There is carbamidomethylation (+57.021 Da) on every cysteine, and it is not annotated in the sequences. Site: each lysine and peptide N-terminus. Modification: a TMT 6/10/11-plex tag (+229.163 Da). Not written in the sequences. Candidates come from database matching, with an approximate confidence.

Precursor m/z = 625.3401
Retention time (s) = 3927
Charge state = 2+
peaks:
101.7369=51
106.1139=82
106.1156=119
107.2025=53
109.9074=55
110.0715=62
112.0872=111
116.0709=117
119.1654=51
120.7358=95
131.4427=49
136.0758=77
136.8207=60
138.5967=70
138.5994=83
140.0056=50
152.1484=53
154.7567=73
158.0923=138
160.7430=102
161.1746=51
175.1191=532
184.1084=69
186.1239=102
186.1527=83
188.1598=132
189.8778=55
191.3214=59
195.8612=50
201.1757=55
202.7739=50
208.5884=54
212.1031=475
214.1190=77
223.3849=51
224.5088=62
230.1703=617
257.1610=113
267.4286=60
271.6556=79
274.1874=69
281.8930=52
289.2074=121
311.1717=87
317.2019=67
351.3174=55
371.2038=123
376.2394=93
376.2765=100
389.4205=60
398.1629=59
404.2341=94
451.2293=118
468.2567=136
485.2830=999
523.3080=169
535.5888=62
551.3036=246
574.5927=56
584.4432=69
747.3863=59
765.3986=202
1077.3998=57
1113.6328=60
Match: SSFVDPNVR, 0.99
PTMs: only the fixed ones; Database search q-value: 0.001; Precursor neutral mass: 1248.666 Da
Peaks accounted for:
| m/z | ion |
|---|---|
| 112.09 | Imm-R-NH3 |
| 158.09 | y1-NH3 |
| 175.12 | y1 |
| 184.11 | int(PN-CO) |
| 186.12 | int(NV-CO) |
| 212.10 | int(PN) |
| 214.12 | int(NV) |
| 230.17 | cleaved tag |
| 257.16 | y2-NH3 |
| 274.19 | y2 |
| 289.21 | a1 |
| 311.17 | int(PNV) |
| 317.20 | b1 |
| 371.20 | y3-NH3 |
| 376.24 | a2 |
| 404.23 | b2 |
| 468.26 | y4-NH3 |
| 485.28 | y4 |
| 523.31 | a3 |
| 551.30 | b3 |
| 747.39 | b5-H2O |
| 765.40 | b5 |

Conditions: The biological source of the sample is Drosophila melanogaster. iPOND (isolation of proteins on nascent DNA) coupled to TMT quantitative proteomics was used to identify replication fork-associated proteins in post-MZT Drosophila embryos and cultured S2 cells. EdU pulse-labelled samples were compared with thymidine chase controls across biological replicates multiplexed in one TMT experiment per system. Sample conditions: material: whole embryos; time: 3-5 h after egg laying (post-MZT); extract: iPOND streptavidin pull-down of EdU-labelled nascent chromatin; multiplexed conditions: EdU pulse and thymidine chase replicates. Proteolytic enzyme: trypsin. MS2 fragmentation method: HCD.